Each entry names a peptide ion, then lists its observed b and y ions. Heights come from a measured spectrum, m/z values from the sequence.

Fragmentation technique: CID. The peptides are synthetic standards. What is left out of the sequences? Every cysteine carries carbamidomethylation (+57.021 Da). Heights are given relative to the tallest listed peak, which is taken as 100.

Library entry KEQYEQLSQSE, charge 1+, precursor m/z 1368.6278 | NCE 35
549.267	7	b4
563.267	1	y5
678.309	20	b5
691.326	4	y6
806.368	21	b6
820.368	2	y7
919.452	85	b7
983.432	4	y8
1006.484	47	b8
1111.490	6	y9
1134.543	100	b9
1221.575	64	b10
1240.533	4	y10

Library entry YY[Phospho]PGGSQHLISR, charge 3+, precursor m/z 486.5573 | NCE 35
262.151	4	y2
313.193	2	y5++
375.235	3	y3
407.100	32	b2
449.249	2	y8++
477.759	7	y9++
526.286	100	y10++
542.218	2	b9++
625.378	1	y5
647.801	3	y11++

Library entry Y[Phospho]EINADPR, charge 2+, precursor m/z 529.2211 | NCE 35
175.119	5	y1
272.172	100	y2
343.185	5	y6++
373.080	56	b2
387.199	85	y3
407.706	1	y7++
458.236	65	y4
486.164	46	b3
572.279	83	y5
600.207	26	b4
671.244	83	b5
685.363	53	y6
786.271	73	b6
814.405	1	y7
883.323	2	b7

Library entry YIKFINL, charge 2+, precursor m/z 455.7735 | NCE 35
132.102	2	y1
246.145	11	y2
277.155	31	b2
333.205	1	b5++
359.229	3	y3
390.226	20	b6++
405.250	5	b3
506.297	3	y4
552.318	4	b4
634.392	100	y5
665.402	21	b5
747.476	2	y6
779.445	23	b6

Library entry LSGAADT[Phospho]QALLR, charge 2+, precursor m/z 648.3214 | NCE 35
201.123	4	b2
258.145	7	b3
288.203	71	y2
329.182	22	b4
400.219	23	b5
401.287	87	y3
448.716	2	y7++
472.324	63	y4
484.234	23	y8++
515.246	26	b6
519.753	21	y9++
548.263	100	y10++
591.779	59	y11++
600.383	48	y5
696.260	4	b7
781.397	32	y6
824.319	12	b8
895.356	20	b9
896.424	76	y7
967.461	97	y8
1008.440	22	b10
1038.498	13	y9
1095.519	26	y10
1121.524	32	b11
1182.551	3	y11

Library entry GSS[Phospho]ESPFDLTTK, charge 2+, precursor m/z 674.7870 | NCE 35
248.160	5	y2
312.059	5	b3
349.208	22	y3
362.697	1	y6++
411.224	3	y7++
441.102	7	b4
454.740	3	y8++
462.292	13	y4
519.261	7	y9++
528.134	26	b5
577.319	19	y5
602.760	7	y10++
625.187	97	b6
646.276	97	y11++
724.388	6	y6
772.255	4	b7
821.440	100	y7
887.282	7	b8
908.472	68	y8
1000.366	6	b9
1037.515	7	y9
1101.414	4	b10
1202.461	2	b11
1204.513	1	y10

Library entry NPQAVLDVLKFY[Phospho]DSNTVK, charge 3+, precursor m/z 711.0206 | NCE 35
340.162	7	b3
411.199	7	b4
510.267	7	b5
527.218	9	y8++
539.816	2	b10++
548.304	12	y5
591.266	18	y9++
613.351	5	b11++
623.351	5	b6
647.808	11	y10++
663.331	7	y6
697.342	26	y11++
738.378	4	b7
754.855	26	y12++
792.379	4	b13++
811.397	25	y13++
837.446	4	b8
860.932	60	y14++
896.450	100	y15++
906.360	7	y7
943.440	4	b16++
950.531	4	b9
960.479	9	y16++
1009.006	2	y17++
1053.429	9	y8